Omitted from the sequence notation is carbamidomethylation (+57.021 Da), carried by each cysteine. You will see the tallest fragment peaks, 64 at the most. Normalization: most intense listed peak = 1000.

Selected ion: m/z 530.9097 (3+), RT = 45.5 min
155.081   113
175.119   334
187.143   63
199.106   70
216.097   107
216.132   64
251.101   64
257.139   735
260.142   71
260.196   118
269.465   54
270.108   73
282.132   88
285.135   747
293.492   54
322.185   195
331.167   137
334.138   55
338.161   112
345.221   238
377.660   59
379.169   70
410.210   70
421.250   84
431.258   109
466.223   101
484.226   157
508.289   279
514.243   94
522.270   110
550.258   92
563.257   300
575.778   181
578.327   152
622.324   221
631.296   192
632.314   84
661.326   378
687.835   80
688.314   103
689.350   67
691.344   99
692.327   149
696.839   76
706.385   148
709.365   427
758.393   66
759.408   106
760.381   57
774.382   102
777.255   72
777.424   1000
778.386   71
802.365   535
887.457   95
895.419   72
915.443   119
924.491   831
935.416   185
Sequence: MKDYESQSNSVFR (confident)
PTMs: none; Molecular formula: C67H103N19O24S; Error: -4.5 ppm; Bond coverage: 9 of 12; Measured neutral mass: 1589.707 Da; Order not shown by the fragments: M1-K2, D3-E5
Fragment ions:
709.37 y6
175.12 y1
508.29 y4
622.32 y5
322.19 y2
692.33 y6-NH3
691.34 y6-H2O
421.25 y3
260.14 b2
410.21 y7-H2O(2+)
377.66 b6(2+)
334.14 b5(2+)

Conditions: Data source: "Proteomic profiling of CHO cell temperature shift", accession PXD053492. The sample was prepared from Cricetulus griseus. Sample conditions: strain: CHO-K1 (monoclonal antibody producing); material: cells; medium: SFM-II; treatment: 37 °C (no shift). The proteins were cleaved with trypsin. The measurements used Orbitrap Eclipse as the mass spectrometer and HCD for fragmentation.